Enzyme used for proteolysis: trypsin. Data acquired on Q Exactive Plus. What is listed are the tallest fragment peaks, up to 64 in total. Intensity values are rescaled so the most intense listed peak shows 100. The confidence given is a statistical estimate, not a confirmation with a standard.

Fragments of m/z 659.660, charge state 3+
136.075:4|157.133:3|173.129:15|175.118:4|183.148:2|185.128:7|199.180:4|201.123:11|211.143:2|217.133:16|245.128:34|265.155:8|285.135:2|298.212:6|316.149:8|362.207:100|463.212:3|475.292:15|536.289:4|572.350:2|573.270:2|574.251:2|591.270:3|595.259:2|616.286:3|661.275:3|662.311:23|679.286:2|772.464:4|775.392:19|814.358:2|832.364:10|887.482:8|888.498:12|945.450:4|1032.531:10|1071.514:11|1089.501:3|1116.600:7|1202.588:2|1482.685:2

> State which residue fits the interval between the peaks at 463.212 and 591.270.
It works out to 128.058, which fits glutamine (Q) (residue mass 128.059).

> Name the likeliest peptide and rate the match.
  FHSMLSEIGSLLAQNSDK (high)

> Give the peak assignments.
b2 = 285.135 | int. LLA = 298.212 | y4 = 463.212 | y5-H2O = 573.270 | y5-NH3 = 574.251 | y5 = 591.270 | b5 = 616.286 | y6 = 662.311 | y7 = 775.392 | b7-H2O = 814.358 | b7 = 832.364 | b8 = 945.450 | y10 = 1032.531 | b10 = 1089.501 | b11 = 1202.588

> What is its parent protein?
Alpha-taxilin (NEZAVI_LOCUS11312, A0A9P0MPI2), residues 141 to 158.

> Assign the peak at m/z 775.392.
At m/z 775.392 the ion is y7, which denotes the last 7 residues (LAQNSDK), charge 1+.

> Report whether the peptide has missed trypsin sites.
Missed cleavages: none.

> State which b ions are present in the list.
b2, b5, b7, b8, b10 and b11.